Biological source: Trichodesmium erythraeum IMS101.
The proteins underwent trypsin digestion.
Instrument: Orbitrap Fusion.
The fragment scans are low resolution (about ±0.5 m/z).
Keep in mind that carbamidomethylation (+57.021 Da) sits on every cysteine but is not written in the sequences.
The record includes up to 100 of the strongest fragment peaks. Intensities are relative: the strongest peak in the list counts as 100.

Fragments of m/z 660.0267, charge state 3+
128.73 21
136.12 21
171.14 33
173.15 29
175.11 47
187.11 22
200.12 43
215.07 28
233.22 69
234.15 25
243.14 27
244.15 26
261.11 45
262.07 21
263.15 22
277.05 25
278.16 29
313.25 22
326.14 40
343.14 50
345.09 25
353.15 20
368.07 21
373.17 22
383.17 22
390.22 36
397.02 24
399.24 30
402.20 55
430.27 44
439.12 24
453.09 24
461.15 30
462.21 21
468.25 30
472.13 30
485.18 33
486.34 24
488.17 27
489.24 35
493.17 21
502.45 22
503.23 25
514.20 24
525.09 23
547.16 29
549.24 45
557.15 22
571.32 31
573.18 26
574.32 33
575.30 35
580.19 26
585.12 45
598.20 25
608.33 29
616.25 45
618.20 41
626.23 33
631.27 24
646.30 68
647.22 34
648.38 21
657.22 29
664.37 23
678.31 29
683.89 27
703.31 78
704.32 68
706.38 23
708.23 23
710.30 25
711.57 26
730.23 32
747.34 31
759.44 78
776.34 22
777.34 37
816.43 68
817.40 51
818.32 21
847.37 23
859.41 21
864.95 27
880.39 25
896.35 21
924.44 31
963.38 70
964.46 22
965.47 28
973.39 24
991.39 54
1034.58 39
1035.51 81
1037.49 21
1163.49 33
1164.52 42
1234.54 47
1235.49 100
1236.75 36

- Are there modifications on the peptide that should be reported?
  No reportable modification.

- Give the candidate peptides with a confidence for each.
  IFELGAIAEAFIEGDVKR [99%]

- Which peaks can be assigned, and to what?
  m/z 175.11: y1
m/z 243.14: b2-H2O
m/z 261.11: b2
m/z 390.22: b3
m/z 402.20: y3
m/z 485.18: b4-H2O
m/z 503.23: b4
m/z 574.32: y5
m/z 618.20: y11^2
m/z 631.27: b6
m/z 703.31: y6
m/z 710.30: y13^2
m/z 816.43: y7
m/z 859.41: y16^2
m/z 963.38: y8
m/z 964.46: y8 13C
m/z 1034.58: y9
m/z 1163.49: y10
m/z 1234.54: y11